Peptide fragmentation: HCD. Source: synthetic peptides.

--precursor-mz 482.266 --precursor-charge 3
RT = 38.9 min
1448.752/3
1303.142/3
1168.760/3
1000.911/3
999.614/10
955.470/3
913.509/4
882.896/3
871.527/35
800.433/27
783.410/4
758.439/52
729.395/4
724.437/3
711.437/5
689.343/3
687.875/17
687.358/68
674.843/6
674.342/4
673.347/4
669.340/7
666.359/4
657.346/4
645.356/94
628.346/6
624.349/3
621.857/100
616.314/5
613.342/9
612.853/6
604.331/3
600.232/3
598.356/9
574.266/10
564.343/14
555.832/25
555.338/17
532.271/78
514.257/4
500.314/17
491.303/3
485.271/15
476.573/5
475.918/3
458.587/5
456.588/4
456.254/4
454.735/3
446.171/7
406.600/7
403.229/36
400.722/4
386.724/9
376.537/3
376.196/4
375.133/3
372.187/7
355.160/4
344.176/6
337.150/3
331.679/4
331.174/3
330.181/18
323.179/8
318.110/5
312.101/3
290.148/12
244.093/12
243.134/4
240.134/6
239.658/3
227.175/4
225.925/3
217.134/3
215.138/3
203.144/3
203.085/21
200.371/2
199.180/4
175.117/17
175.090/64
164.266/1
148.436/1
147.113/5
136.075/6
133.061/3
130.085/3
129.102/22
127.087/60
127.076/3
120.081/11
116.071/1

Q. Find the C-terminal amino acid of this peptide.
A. R (arginine).

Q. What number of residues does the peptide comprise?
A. It contains 12 residues.

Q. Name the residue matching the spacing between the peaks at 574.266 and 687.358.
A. Difference 113.092, in line with leucine or isoleucine (L/I) (residue mass 113.084).

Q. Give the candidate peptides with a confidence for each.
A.
1) AMDQKIILELDR [99%]

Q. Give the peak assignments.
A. [(175.090, "a2+"), (175.117, "y1+"), (199.180, "int(II-CO)"), (203.085, "b2+"), (215.138, "int(LE-CO)"), (227.175, "int(II)"), (243.134, "int(LE)"), (244.093, "int(DQ)"), (290.148, "y2+"), (318.110, "b3+"), (323.179, "y5++"), (344.176, "b6++"), (372.187, "int(DQK)"), (375.133, "int(MDQ)"), (400.722, "b7++"), (403.229, "y3+"), (446.171, "b4+"), (458.587, "y11+++"), (485.271, "int(DQKI)"), (491.303, "y8-H2O++"), (500.314, "y8++"), (514.257, "y4-H2O+"), (532.271, "y4+"), (555.338, "y9-H2O++"), (555.832, "y9-NH3++"), (564.343, "y9++"), (574.266, "b5+"), (612.853, "y10-H2O++"), (613.342, "y10-NH3++"), (621.857, "y10++"), (645.356, "y5+"), (669.340, "b6-H2O+"), (687.358, "b6+"), (758.439, "y6+"), (783.410, "b7-NH3+"), (800.433, "b7+"), (871.527, "y7+"), (913.509, "b8+"), (999.614, "y8+")]